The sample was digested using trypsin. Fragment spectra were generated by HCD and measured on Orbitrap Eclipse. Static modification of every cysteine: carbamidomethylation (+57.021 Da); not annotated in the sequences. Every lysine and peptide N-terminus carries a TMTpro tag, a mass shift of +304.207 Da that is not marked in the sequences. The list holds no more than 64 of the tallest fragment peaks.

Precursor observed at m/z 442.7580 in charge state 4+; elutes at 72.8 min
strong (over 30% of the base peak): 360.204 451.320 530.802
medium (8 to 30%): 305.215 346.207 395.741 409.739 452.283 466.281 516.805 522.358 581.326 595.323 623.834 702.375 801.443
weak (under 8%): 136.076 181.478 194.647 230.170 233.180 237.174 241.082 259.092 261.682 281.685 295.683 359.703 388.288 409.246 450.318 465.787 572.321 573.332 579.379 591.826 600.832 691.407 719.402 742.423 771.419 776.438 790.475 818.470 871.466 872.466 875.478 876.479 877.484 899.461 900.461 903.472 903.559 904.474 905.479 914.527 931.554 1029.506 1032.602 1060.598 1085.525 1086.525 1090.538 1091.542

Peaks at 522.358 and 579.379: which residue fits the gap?
The spacing comes out at 57.021. That corresponds to glycine (G), residue mass 57.021.

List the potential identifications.
REEVLEEGAK (high)

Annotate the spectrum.
451.32	y1
360.20	b3 2+
530.80	b6 2+
466.28	b5 2+
409.74	b4 2+
516.81	y7-NH3 2+
305.22	intact tag
702.38	b3-NH3
595.32	b7 2+
522.36	y2
801.44	b4-NH3
581.33	y8-NH3 2+
623.83	b8 2+
579.38	y3
818.47	b4
719.40	b3
241.08	internal EE-H2O
903.56	a5
573.33	b2-NH3
931.55	b5
295.68	b2 2+
790.48	a4
261.68	y2 2+
1060.60	b6
259.09	internal EE
914.53	b5-NH3
1032.60	a6
691.41	a3

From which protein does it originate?
Microtubule-associated protein 1A (Map1a, Q9QYR6, Mus musculus), residues 337 to 346.

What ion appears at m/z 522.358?
m/z 522.358 is due to y2, that is, the last 2 residues (AK), charge 1+.